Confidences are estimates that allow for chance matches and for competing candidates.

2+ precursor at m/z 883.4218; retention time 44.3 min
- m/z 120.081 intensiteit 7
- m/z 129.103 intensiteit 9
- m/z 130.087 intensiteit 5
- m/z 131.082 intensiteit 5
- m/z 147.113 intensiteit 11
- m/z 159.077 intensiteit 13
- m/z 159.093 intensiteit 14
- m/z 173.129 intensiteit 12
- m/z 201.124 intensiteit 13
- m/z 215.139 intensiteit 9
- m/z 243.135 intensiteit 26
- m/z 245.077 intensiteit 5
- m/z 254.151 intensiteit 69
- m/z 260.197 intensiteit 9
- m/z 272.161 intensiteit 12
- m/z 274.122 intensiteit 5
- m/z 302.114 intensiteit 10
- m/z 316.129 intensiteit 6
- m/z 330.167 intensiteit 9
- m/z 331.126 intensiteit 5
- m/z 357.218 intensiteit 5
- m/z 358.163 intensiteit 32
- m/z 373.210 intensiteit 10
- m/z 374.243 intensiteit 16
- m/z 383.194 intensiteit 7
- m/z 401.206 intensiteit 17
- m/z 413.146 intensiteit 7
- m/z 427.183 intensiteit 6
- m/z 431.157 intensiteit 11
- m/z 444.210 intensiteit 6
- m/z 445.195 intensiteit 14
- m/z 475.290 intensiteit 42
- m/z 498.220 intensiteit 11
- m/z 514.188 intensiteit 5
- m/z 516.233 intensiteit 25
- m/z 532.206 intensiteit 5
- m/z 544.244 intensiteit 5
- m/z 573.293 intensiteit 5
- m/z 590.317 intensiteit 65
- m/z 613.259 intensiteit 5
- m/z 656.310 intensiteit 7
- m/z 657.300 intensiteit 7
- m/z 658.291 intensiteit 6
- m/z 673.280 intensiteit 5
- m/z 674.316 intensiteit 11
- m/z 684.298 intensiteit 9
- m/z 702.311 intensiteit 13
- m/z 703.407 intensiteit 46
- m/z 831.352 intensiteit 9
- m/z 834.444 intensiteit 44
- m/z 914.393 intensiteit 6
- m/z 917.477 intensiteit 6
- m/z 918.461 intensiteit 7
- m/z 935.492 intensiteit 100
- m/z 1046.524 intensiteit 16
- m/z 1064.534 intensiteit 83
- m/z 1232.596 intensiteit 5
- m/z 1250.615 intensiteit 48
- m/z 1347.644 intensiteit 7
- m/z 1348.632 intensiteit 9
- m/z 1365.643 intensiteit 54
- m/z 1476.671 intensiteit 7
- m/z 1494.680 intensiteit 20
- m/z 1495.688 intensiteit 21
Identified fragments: 129.10 [y1-H2O], 130.09 [y1-NH3], 131.08 [a2], 147.11 [y1], 159.08 [b2], 159.09 [imm(W)], 173.13 [SL-CO internal], 201.12 [SL internal], 215.14 [LE-CO internal], 243.14 [LE internal], 245.08 [ED internal], 254.15 [b3-H2O], 260.20 [y2], 272.16 [b3], 274.12 [DW-CO internal], 302.11 [DW internal], 316.13 [WE internal], 330.17 [SLE internal], 331.13 [DTN internal], 357.22 [y3-NH3], 358.16 [LED internal], 373.21 [a4], 374.24 [y3], 383.19 [b4-H2O], 401.21 [b4], 413.15 [EDW-H2O internal], 431.16 [EDW internal], 444.21 [IDTN internal], 445.20 [SLED internal], 475.29 [y4], 498.22 [b5-H2O], 516.23 [b5], 532.21 [DWET internal], 544.24 [LEDW internal], 573.29 [y5-NH3], 590.32 [y5], 674.32 [y11-H2O^2], 684.30 [b6-H2O], 702.31 [b6], 703.41 [y6], 831.35 [b7], 834.44 [y7], 914.39 [b8-H2O], 917.48 [y8-H2O], 918.46 [y8-NH3], 935.49 [y8], 1046.52 [y9-H2O], 1064.53 [y9], 1232.60 [y10-H2O], 1250.62 [y10], 1347.64 [y11-H2O], 1365.64 [y11], 1476.67 [y12-H2O], 1494.68 [y12], 1495.69 [y12 isotope]
Candidate: ASLEDWETMIDTNLK
Match probability: 99%
PTMs: none | Chemical formula: C76H120N18O28S | Calculated mass: 1764.8240 Da | Mass error: +2.8 ppm | Explained intensity: 95% | Bond coverage: 13 of 14 | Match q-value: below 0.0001 | Protein: Oxidoreductase, short-chain dehydrogenase/reductase family (DVU_1784, Q72B54) | Protein positions: 97-111 | Precursor neutral mass: 1764.829 Da

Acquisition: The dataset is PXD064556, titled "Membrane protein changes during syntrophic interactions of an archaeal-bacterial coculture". The study covers Nitratidesulfovibrio vulgaris str. Hildenborough and Methanococcus maripaludis S2. Sample conditions: material: whole cells; medium: CCMA medium, anaerobic, 37 °C; time: stationary phase. Proteins were subjected to digestion with trypsin. Instrument: Orbitrap Exploris 480, HCD.